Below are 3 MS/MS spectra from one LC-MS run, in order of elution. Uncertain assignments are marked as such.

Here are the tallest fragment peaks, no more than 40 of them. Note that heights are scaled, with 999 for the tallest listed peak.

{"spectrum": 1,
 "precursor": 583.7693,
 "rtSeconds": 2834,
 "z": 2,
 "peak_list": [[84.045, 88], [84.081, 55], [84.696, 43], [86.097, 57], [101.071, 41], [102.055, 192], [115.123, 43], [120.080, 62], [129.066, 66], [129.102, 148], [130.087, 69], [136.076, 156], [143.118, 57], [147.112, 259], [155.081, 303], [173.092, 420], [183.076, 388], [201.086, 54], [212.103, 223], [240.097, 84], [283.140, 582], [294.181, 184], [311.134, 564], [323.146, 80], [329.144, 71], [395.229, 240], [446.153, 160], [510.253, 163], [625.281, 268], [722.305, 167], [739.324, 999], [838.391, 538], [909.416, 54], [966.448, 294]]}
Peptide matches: not identified
Measured neutral mass: 1165.524 Da

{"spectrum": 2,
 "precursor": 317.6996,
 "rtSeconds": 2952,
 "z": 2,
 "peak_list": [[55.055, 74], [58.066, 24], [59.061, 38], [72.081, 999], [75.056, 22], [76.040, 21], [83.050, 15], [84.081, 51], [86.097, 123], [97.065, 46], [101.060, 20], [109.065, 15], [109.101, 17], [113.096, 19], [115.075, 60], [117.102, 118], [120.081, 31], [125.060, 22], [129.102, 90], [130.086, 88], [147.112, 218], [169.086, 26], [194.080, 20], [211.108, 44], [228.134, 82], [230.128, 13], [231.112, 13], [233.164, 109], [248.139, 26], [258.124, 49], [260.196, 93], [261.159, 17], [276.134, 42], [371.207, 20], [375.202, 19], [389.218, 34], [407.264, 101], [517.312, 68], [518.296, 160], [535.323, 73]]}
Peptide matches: no peptide assigned
Measured neutral mass: 633.385 Da

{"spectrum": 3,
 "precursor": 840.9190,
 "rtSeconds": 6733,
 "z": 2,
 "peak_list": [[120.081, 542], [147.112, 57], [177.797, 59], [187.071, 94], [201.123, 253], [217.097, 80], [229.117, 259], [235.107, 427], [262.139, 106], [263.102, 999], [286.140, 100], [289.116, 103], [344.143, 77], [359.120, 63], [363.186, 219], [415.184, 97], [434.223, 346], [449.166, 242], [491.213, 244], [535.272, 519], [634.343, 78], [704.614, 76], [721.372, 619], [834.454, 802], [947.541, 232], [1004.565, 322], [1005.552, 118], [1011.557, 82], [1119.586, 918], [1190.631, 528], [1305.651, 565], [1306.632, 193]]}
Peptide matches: unidentified
Measured neutral mass: 1679.823 Da

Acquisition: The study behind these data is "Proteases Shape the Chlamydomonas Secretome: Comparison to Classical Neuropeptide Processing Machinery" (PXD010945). Origin (species): Chlamydomonas reinhardtii. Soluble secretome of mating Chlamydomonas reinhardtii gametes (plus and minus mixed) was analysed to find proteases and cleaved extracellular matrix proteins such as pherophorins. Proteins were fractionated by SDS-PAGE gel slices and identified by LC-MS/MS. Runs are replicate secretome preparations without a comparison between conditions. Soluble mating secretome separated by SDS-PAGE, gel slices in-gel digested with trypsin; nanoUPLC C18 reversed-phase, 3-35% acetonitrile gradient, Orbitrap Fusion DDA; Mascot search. Sample details: material: soluble secretome of mating gametes; extract: SDS-PAGE gel slice, tryptic digest. Proteins were subjected to digestion with trypsin. MS used: Orbitrap Fusion.